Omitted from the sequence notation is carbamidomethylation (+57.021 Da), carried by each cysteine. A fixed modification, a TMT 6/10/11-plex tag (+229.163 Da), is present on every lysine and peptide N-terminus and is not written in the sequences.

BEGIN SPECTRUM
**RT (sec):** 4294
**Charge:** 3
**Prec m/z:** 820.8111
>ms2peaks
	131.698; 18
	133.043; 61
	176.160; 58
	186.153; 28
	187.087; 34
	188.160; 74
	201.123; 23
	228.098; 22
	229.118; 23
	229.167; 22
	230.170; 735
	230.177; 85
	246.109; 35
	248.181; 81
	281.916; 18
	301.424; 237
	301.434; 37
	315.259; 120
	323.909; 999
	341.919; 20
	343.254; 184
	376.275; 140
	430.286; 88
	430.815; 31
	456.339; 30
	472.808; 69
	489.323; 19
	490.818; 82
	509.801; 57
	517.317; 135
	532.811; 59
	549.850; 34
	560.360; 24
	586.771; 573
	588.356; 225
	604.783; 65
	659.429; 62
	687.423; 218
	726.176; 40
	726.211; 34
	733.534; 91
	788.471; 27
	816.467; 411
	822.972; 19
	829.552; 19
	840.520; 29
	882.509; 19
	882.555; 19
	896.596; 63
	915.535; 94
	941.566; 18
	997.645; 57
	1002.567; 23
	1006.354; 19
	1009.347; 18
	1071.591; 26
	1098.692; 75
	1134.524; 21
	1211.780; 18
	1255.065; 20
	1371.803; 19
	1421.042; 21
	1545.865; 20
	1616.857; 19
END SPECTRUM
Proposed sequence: LSSAVEVSSCITTYKK (confidence 0.90)
Modified residues: only the fixed ones; Error: +8.2 ppm; Share of listed intensity explained: 50%; Bond coverage: 15 of 15; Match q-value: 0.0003; Protein: Disks large-associated protein 1 (Dlgap1, Q9D415); Organism: Mus musculus
Interpreted peaks: 133.043 is Imm-C(cam), 228.098 is internal SSA-18, 230.170 is tag ion, 246.109 is internal SSA, 315.259 is a1, 343.254 is b1, 376.275 is y1, 430.286 is b2, 489.323 is a3, 517.317 is b3, 549.850 is y5(2+), 560.360 is a4, 588.356 is b4, 659.429 is a5, 687.423 is b5, 733.534 is y2, 788.471 is a6, 816.467 is b6, 822.972 is y10(2+), 896.596 is y3, 915.535 is b7, 997.645 is y4, 1002.567 is b8, 1071.591 is b9-18, 1098.692 is y5, 1211.780 is y6, 1371.803 is y7, 1545.865 is y9

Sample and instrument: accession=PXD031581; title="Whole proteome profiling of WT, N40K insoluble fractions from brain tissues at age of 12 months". Sample source (organism): Mus musculus. Sample conditions: run type: fraction series; material: hippocampus; time: 12 months of age; extract: RIPA-insoluble fraction (8 M urea, 2% SDS); tmt mix: wild type and N40K transgenic; fraction: 32. Enzyme: trypsin. Tandem mass spectra were obtained on Q Exactive HF by means of HCD fragmentation.